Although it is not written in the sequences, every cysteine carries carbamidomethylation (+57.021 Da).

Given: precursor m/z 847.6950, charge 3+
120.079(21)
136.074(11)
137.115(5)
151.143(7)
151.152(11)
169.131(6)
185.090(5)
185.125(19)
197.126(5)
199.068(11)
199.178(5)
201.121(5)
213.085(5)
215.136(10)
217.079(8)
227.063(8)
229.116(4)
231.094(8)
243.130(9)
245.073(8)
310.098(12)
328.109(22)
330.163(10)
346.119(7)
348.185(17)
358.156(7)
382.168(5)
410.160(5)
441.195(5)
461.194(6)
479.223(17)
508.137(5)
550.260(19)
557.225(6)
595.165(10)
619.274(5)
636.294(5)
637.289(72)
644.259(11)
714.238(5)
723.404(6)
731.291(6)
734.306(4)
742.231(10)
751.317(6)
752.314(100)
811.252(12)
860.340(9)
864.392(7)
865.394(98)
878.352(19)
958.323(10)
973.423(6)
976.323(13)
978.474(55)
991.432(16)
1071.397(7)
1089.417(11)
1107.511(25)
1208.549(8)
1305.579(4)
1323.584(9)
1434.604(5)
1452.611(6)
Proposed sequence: SPS[+79.9663]QDFSFIEDTEILDSAMYR[+10.0083]
How sure: 70%
Other contenders: S[+79.9663]PSQDFSFIEDTEILDSAMYR[+10.0083] [25%]
Localization is not certain.
Organism: Homo sapiens
Observed mass: 2540.063 Da
Assignments for the leading candidate: 120.079 (imm(F)), 136.074 (imm(Y)), 185.090 (b2), 185.125 (y1), 199.068 (internal DT-H2O), 201.121 (internal LD-CO), 213.085 (internal TE-H2O), 215.136 (internal IE-CO), 217.079 (internal DT), 227.063 (internal ED-H2O), 229.116 (internal LD), 231.094 (internal TE), 243.130 (internal IE), 245.073 (internal ED), 328.109 (internal EDT-H2O), 346.119 (internal EDT), 348.185 (y2), 358.156 (internal IED), 382.168 (b4-H3PO4), 479.223 (y3), 508.137 (internal PS[+79.9663]QD), 550.260 (y4), 595.165 (b5), 619.274 (y5-H2O), 637.289 (y5), 644.259 (b6-H3PO4), 714.238 (a6), 731.291 (b7-H3PO4), 734.306 (y6-H2O), 742.231 (b6), 752.314 (y6), 811.252 (b7-H2O), 865.394 (y7), 878.352 (b8-H3PO4), 958.323 (b8-H2O), 976.323 (b8), 978.474 (y8), 991.432 (b9-H3PO4), 1071.397 (b9-H2O), 1089.417 (b9), 1107.511 (y9), 1208.549 (y10), 1305.579 (y11-H2O), 1323.584 (y11), 1434.604 (y12-H2O), 1452.611 (y12)

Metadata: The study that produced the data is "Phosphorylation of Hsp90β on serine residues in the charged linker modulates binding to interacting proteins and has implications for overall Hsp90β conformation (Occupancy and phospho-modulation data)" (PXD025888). The sample was prepared from Homo sapiens. The mass spectrometer used for acquisition was Orbitrap Fusion.